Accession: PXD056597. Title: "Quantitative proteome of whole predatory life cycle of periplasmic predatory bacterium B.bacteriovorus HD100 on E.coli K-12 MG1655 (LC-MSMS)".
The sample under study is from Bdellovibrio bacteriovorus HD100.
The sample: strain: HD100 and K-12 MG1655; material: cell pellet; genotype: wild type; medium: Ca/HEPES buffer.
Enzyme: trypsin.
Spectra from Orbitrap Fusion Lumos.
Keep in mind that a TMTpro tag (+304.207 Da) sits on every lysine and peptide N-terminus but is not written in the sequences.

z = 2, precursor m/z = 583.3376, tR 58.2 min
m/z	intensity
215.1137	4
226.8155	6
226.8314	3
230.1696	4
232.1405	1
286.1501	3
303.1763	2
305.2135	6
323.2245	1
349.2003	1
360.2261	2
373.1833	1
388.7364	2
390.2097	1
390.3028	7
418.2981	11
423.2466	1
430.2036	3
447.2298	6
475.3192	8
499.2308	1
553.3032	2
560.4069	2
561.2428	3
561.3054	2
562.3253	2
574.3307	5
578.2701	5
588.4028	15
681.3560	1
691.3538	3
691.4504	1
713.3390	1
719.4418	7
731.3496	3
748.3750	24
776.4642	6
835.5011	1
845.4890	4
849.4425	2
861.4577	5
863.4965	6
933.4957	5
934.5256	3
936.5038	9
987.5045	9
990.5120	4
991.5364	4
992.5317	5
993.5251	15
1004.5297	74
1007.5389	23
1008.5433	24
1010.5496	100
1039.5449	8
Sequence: IGLMGSAGR
Probability correct: 99%
PTMs: only the fixed ones
Chemical formula: C43[13C]7H89N13[15N]2O14S
Calculated monoisotopic mass: 1164.6610 Da
Precursor error: -0.3 ppm
Matched intensity: 31%
Species: Bdellovibrio bacteriovorus
Observed mass: 1164.661 Da
Fragment ions: 232.14 is y2, 303.18 is y3, 390.21 is y4, 447.23 is y5, 578.27 is y6, 691.35 is y7, 748.38 is y8, 418.30 is b1, 475.32 is b2, 588.40 is b3, 719.44 is b4, 776.46 is b5, 863.50 is b6, 934.53 is b7, 215.11 is y2-NH3, 286.15 is y3-NH3, 373.18 is y4-NH3, 430.20 is y5-NH3, 561.24 is y6-NH3, 731.35 is y8-NH3, 845.49 is b6-H2O, 390.30 is a1, 560.41 is a3, 691.45 is a4, 835.50 is a6, 574.33 is precursor-H2O(2+), 305.21 is tag ion